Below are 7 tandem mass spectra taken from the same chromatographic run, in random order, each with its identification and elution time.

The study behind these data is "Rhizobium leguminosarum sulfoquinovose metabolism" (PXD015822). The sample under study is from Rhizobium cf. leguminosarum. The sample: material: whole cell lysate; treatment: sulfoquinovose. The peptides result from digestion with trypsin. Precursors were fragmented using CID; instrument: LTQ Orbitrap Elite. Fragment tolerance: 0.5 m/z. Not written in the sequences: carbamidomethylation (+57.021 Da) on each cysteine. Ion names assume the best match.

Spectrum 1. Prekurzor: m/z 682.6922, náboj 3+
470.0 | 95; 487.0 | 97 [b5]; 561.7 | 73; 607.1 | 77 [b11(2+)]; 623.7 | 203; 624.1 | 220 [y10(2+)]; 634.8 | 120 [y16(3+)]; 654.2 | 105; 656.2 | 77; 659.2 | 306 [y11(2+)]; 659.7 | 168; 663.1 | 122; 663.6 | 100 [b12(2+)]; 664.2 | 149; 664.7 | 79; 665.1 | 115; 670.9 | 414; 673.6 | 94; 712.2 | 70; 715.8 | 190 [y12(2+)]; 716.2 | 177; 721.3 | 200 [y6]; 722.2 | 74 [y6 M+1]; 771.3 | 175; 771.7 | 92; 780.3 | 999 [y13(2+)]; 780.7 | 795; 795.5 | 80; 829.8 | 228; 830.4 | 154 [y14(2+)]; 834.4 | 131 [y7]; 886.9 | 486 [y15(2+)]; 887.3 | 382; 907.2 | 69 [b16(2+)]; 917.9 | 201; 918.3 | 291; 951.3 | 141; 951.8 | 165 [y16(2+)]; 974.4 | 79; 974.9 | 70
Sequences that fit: {"GSENVELAHQFINFILSK": "very high, 99%"}
Recorded at 108.0 min

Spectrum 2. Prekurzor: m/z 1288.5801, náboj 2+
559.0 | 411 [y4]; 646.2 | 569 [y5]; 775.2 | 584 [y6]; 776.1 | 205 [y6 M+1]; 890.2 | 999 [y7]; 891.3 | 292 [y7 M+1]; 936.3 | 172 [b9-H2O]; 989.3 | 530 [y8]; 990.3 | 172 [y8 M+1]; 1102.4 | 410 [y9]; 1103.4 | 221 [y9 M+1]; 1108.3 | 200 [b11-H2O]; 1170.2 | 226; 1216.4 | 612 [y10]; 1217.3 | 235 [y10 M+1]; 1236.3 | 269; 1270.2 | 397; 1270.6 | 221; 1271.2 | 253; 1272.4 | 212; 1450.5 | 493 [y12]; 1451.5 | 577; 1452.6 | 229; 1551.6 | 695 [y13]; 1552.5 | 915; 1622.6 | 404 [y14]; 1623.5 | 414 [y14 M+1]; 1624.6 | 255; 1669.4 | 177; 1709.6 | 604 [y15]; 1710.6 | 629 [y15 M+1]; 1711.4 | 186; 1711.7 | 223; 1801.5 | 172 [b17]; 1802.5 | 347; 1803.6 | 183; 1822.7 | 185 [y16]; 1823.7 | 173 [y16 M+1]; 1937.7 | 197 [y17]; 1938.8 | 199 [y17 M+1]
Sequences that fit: {"YDGDTSDLSATYANLVDESPWTR": "high, 90%"}
Recorded at 103.8 min

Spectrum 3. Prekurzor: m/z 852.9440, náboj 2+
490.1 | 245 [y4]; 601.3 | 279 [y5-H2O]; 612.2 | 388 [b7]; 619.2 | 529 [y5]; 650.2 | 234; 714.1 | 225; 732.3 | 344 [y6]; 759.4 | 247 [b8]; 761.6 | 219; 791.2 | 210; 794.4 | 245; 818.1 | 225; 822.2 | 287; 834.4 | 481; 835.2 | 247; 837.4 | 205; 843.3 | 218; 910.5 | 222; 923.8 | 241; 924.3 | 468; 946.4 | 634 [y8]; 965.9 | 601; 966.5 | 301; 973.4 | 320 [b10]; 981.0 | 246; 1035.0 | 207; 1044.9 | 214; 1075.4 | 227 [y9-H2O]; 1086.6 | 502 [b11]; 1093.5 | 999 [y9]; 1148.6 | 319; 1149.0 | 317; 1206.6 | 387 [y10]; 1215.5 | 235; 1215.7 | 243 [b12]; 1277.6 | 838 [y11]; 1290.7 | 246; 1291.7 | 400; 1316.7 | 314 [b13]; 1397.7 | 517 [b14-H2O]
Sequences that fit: {"AADAVALFDVIETVDR": "very high, 99%"}
Recorded at 110.0 min

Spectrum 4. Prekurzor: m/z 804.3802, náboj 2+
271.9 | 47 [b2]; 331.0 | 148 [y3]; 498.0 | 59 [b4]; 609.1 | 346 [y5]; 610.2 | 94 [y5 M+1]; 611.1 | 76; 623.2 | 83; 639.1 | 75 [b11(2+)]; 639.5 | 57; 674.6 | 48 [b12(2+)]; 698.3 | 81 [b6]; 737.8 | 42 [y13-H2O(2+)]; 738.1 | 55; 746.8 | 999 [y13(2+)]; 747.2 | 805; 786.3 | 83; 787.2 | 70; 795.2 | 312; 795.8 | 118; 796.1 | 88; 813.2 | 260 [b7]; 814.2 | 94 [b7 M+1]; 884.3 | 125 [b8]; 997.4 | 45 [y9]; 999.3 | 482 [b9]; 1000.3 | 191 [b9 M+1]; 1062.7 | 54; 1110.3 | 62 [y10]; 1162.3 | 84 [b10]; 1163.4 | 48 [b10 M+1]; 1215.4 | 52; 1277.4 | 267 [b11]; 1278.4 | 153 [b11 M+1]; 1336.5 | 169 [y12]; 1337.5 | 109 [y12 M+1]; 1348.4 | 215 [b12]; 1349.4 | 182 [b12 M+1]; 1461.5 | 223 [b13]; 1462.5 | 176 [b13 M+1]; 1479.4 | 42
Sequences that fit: {"DRPEISDADYDALK": "very high, 99%"}
Recorded at 43.9 min

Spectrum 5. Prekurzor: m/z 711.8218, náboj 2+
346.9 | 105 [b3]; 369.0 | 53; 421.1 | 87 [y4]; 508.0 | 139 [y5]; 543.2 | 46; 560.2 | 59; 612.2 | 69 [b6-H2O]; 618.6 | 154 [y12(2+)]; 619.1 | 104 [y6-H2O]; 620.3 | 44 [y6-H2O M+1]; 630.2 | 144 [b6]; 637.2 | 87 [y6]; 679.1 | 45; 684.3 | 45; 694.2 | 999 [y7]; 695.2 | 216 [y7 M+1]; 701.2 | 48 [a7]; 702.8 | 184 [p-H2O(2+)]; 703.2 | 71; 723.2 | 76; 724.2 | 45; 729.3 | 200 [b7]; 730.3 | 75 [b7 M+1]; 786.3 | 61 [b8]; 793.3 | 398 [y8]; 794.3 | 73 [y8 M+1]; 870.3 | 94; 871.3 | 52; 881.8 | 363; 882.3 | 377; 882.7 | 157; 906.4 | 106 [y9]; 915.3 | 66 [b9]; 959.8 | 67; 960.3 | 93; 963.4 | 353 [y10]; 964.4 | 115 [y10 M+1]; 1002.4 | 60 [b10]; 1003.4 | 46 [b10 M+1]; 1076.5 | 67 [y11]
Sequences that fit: {"GECLGLVGESGCGK": "very high, 99%"}
Recorded at 37.5 min

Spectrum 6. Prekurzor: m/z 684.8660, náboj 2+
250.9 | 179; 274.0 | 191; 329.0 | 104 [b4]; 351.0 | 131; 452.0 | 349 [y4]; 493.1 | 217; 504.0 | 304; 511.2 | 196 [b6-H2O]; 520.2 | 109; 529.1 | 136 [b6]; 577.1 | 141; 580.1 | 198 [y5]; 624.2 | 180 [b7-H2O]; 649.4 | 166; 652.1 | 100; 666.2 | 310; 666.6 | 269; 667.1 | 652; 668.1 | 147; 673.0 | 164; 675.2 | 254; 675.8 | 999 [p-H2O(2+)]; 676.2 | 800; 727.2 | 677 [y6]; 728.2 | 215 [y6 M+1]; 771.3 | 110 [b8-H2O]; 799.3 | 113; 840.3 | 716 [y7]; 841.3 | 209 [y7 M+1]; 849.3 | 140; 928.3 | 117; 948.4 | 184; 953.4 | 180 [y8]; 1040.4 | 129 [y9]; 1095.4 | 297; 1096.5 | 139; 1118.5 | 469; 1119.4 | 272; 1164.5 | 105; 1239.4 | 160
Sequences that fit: {"IGGTSILFQGGYR": "very high, 99%"}
Recorded at 64.1 min

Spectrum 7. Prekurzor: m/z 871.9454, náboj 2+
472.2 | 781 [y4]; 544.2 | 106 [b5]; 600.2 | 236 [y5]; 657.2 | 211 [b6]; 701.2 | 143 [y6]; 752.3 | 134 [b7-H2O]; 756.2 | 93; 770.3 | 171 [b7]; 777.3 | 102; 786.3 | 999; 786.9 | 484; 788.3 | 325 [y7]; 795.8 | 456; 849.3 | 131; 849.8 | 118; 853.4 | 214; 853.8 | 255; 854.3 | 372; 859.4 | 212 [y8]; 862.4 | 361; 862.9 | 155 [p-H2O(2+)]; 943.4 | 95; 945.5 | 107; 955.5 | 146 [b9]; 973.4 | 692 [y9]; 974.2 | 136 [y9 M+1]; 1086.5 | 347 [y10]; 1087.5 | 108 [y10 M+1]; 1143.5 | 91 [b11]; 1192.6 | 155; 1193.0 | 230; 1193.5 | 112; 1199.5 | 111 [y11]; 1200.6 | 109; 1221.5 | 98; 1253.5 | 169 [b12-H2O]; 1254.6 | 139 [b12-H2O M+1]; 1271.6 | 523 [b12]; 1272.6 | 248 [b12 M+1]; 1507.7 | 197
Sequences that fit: {"LDSDLLINASTQPEAR": "very high, 99%"}
Recorded at 64.4 min